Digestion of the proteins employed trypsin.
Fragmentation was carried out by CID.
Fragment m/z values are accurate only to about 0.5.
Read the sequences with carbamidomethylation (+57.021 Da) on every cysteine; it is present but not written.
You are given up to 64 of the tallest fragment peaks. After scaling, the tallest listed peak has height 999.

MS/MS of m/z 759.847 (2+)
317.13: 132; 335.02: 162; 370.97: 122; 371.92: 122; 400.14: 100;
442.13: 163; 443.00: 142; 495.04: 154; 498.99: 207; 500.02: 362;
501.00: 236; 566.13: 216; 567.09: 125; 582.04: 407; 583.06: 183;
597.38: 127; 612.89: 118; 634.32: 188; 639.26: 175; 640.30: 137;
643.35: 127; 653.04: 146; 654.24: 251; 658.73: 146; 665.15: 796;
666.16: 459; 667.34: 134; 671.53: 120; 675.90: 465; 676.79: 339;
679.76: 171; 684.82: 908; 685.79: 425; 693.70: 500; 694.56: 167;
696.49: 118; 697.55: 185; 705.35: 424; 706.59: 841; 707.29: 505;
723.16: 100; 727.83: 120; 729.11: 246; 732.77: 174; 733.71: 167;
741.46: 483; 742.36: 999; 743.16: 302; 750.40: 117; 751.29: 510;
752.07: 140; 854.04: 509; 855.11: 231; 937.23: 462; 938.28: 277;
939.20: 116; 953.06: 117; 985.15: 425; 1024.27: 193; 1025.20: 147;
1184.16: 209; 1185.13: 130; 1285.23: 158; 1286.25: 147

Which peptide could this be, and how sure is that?
SDLHIVSNASCTTN (confidence 99%)

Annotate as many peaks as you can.
m/z 335.02: y3+
m/z 495.04: y4+
m/z 582.04: y5+
m/z 653.04: y6+
m/z 854.04: y8+
m/z 658.73: y12++
m/z 566.13: b5+
m/z 665.15: b6+
m/z 937.23: b9+
m/z 1024.27: b10+
m/z 693.70: b13++
m/z 583.06: y5+ isotope
m/z 855.11: y8+ isotope
m/z 938.28: b9+ isotope
m/z 1025.20: b10+ isotope